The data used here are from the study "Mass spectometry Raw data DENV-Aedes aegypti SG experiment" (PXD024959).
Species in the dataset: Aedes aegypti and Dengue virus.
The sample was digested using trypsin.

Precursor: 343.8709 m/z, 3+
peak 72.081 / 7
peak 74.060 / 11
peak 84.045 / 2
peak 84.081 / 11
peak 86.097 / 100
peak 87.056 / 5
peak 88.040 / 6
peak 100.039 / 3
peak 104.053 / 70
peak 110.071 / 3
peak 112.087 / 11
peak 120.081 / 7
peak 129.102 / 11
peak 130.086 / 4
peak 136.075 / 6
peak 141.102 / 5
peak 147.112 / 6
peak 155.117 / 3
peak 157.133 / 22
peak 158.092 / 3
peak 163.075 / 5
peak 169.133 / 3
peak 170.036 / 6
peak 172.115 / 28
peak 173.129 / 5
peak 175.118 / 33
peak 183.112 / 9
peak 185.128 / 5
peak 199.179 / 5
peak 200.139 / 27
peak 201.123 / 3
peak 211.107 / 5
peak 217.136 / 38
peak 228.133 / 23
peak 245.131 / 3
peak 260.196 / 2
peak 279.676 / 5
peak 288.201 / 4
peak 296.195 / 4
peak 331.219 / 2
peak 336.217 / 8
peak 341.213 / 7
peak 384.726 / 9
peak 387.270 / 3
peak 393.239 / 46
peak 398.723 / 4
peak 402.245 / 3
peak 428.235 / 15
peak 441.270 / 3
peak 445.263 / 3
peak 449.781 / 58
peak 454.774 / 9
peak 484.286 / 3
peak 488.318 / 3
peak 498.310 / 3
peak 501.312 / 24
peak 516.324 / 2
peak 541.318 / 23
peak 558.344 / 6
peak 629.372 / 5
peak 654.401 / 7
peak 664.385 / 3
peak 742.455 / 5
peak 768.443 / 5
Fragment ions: imm L/I (86.097) | imm N (87.056) | imm M (104.053) | imm R-NH3 (112.087) | y1-NH3 (158.092) | y1 (175.118) | internal LN-CO (200.139) | a2 (217.136) | internal LN (228.133) | b2 (245.131) | y4^2 (279.676) | y2 (331.219) | y5^2 (336.217) | y6-NH3^2 (384.726) | y6^2 (393.239) | y3-NH3 (428.235) | y7-NH3^2 (441.270) | y3 (445.263) | y7^2 (449.781) | y4-NH3 (541.318) | y4 (558.344) | y5-NH3 (654.401) | y6-NH3 (768.443)
Suggested sequence: MLNILNRR - uncertain or MLNIINRR - uncertain
These differ only by I and L, which have the same mass.
Measured neutral mass: 1028.591 Da